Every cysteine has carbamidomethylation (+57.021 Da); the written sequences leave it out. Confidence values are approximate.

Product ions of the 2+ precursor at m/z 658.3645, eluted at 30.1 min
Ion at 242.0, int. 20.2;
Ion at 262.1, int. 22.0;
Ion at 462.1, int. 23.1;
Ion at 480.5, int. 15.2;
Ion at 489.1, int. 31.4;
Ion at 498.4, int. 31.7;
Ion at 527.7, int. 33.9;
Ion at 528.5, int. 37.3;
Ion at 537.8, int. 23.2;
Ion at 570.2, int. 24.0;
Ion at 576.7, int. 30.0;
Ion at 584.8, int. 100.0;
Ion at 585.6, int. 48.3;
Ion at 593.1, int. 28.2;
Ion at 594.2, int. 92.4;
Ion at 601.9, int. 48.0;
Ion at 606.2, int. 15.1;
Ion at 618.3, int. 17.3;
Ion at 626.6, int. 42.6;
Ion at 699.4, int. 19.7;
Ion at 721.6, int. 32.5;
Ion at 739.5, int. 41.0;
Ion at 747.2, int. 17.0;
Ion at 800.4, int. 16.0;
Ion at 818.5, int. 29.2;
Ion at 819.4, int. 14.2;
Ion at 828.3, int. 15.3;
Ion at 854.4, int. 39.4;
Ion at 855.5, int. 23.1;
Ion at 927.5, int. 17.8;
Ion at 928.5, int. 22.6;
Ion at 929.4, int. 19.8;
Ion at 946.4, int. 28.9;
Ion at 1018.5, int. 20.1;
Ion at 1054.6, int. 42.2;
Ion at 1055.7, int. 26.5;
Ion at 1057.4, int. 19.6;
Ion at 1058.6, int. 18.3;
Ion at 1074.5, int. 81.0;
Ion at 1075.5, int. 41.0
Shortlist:
- IKKQKIDAENE | secure, 99%
PTMs: none
Calculated mass: 1314.7143 Da
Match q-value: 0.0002
From protein: GTP-binding protein ypt2 (ypt2, P17609)
Residues: 170-180
Organism: Schizosaccharomyces pombe
Ions assigned:
Ion at 242.0, int. 20.2 (b2);
Ion at 262.1, int. 22.0 (y2);
Ion at 462.1, int. 23.1 (y4);
Ion at 480.5, int. 15.2 (none);
Ion at 489.1, int. 31.4 (none);
Ion at 498.4, int. 31.7 (b4);
Ion at 527.7, int. 33.9 (none);
Ion at 528.5, int. 37.3 (none);
Ion at 537.8, int. 23.2 (y9++);
Ion at 570.2, int. 24.0 (none);
Ion at 576.7, int. 30.0 (none);
Ion at 584.8, int. 100.0 (b10++);
Ion at 585.6, int. 48.3 (none);
Ion at 593.1, int. 28.2 (none);
Ion at 594.2, int. 92.4 (none);
Ion at 601.9, int. 48.0 (y10++);
Ion at 606.2, int. 15.1 (none);
Ion at 618.3, int. 17.3 (none);
Ion at 626.6, int. 42.6 (none);
Ion at 699.4, int. 19.7 (none);
Ion at 721.6, int. 32.5 (none);
Ion at 739.5, int. 41.0 (b6);
Ion at 747.2, int. 17.0 (none);
Ion at 800.4, int. 16.0 (y7-H2O);
Ion at 818.5, int. 29.2 (y7);
Ion at 819.4, int. 14.2 (y7 isotope);
Ion at 828.3, int. 15.3 (none);
Ion at 854.4, int. 39.4 (b7);
Ion at 855.5, int. 23.1 (b7 isotope);
Ion at 927.5, int. 17.8 (none);
Ion at 928.5, int. 22.6 (y8-H2O);
Ion at 929.4, int. 19.8 (none);
Ion at 946.4, int. 28.9 (y8);
Ion at 1018.5, int. 20.1 (none);
Ion at 1054.6, int. 42.2 (b9);
Ion at 1055.7, int. 26.5 (b9 isotope);
Ion at 1057.4, int. 19.6 (y9-NH3);
Ion at 1058.6, int. 18.3 (none);
Ion at 1074.5, int. 81.0 (y9);
Ion at 1075.5, int. 41.0 (y9 isotope)

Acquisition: The material is from Schizosaccharomyces pombe OY26. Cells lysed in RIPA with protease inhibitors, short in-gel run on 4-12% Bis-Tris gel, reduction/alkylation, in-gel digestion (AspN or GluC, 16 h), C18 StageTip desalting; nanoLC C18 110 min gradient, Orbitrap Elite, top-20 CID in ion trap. The sample: strain: oy26; material: whole cell lysate; extract: in-gel digest with GluC. Proteolysis: Glu-C. The fragmentation method was CID, and the measurements were made on LTQ Orbitrap Elite. Fragments were measured at unit resolution, so match them within 0.5 m/z.